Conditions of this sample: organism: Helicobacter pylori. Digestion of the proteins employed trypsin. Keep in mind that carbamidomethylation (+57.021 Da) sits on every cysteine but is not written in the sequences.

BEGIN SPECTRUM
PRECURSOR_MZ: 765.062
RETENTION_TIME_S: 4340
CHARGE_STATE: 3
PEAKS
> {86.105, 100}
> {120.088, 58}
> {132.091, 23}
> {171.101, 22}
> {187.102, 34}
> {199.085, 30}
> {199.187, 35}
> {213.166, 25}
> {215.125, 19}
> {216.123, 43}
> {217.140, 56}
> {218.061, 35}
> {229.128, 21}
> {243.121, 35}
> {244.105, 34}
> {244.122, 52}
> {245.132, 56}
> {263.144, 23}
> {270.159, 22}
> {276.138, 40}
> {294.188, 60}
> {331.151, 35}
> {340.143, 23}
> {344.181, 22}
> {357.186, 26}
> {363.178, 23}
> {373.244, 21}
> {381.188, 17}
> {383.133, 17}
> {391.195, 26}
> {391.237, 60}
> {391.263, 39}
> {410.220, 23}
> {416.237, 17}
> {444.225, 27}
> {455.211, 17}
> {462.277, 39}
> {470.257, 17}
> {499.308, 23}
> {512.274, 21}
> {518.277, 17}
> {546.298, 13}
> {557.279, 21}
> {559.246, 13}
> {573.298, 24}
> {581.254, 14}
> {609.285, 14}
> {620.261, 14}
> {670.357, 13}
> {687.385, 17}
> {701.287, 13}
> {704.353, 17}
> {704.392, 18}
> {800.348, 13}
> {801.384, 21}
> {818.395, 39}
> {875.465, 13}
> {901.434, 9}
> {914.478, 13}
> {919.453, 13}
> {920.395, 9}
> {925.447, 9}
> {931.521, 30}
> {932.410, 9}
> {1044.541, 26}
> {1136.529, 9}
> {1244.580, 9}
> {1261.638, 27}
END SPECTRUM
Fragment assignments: y2 at 294.188; y3 at 391.237; y4 at 462.277; y6 at 704.392; y7 at 818.395; y8 at 931.521; y11 at 1261.638; b2 at 244.105; b3 at 391.195; b8 at 919.453; y5-17 at 573.298; y6-17^2 at 344.181; y7-17 at 801.384; y8-17 at 914.478; y11-17 at 1244.580; b8-18 at 901.434; a2 at 216.123; a3 at 363.178; int. IGC at 331.151; int. LIGC at 444.225
First choice: GWFQSSLLIGCILNNQAPFK
Confidence in the match: 0.45
Close rivals: GWFQSSLLLGCILNNQAPFK (confidence 0.45)
Leucine and isoleucine cannot be told apart here.